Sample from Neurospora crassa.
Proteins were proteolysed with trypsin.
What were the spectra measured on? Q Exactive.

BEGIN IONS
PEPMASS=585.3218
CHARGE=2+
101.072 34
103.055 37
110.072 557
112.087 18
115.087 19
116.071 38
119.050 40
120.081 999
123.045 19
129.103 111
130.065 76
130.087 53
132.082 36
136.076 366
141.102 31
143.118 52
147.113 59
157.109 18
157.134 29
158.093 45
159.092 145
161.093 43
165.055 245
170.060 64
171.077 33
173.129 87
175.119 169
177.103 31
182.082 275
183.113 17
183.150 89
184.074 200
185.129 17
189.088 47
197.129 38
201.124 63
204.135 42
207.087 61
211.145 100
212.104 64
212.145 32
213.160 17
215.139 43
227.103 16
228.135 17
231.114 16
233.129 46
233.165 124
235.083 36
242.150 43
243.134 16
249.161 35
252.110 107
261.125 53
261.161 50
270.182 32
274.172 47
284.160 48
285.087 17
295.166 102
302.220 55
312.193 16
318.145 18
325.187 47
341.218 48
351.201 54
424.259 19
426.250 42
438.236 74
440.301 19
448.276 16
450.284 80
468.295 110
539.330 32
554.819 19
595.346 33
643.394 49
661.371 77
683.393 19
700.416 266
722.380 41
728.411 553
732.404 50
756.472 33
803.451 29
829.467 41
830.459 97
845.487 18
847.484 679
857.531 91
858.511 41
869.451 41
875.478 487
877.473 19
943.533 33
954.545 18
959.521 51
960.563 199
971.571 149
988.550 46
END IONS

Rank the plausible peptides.
RPLTPYFLY
Assignment confidence: 95%
Could also be: none close

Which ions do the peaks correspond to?
imm. R-NH3 = 112.087 | imm. F = 120.081 | imm. Y = 136.076 | y1 = 182.082 | b5-H2O²⁺ = 274.172 | y2 = 295.166 | int(PLT) = 312.193 | a4 = 440.301 | b4-H2O = 450.284 | b4 = 468.295 | a6 = 700.416 | b6 = 728.411 | a7 = 847.484 | b7 = 875.478

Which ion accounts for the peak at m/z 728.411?
Ion: b6. m/z: 728.411. Corresponds to the first 6 residues (RPLTPY), charge 1+.

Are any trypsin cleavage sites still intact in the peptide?
Missed sites: 0.

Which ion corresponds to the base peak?
That's imm. F at m/z 120.081, in other words the immonium ion of phenylalanine.

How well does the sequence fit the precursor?
The calculated value is m/z 585.3213, and the resulting error is +0.8 ppm.